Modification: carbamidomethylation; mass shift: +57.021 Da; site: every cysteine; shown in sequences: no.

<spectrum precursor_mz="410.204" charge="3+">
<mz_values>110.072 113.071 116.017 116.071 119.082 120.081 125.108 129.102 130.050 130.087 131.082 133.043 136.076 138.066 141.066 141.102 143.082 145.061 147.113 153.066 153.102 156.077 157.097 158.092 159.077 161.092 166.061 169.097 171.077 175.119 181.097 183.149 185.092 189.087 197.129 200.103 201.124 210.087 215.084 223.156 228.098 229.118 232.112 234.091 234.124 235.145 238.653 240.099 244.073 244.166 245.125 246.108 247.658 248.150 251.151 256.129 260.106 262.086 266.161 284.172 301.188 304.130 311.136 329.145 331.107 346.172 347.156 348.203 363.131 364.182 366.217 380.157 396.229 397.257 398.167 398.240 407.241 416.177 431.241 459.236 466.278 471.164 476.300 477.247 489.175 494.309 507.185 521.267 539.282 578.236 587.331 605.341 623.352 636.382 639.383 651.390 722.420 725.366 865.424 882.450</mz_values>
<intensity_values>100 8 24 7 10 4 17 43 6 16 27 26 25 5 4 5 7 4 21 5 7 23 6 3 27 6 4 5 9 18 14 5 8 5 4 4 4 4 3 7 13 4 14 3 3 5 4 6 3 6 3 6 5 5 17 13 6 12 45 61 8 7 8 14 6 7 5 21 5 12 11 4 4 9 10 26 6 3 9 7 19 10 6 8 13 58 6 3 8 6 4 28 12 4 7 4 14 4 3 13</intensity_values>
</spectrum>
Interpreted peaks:
110.072	immonium H
129.102	y_1-H2O
130.087	y_1-NH3
131.082	a_2
133.043	immonium C(cam)
141.066	b_2-H2O
147.113	y_1
159.077	b_2
228.098	b_3-H2O
246.108	b_3
247.658	y_4 2+
266.161	y_2-H2O
284.172	y_2
329.145	b_4-H2O
347.156	b_4
348.203	int PLH
397.257	y_3
476.300	y_4-H2O
477.247	int EPLH
489.175	b_5-H2O
494.309	y_4
507.185	b_5
605.341	y_5-H2O
623.352	y_5
722.420	y_6
865.424	y_7-NH3
882.450	y_7
Assignment: TGSTCVEPLHK (0.99)
Chemical formula: C51H85N15O18S; Stretches of unproven order: T1-G2

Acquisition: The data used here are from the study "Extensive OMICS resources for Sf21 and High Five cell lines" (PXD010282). Organisms in this study: Spodoptera frugiperda and Trichoplusia ni. Recorded for this sample: strain: Sf21; material: cells; extract: tryptic peptides, high pH reversed-phase prefractionated; method: MaxQuant Andromeda peak list, HCD FTMS. For digestion, trypsin was used. Fragment m/z values are singly charged equivalents where a charge could be assigned, and as recorded otherwise.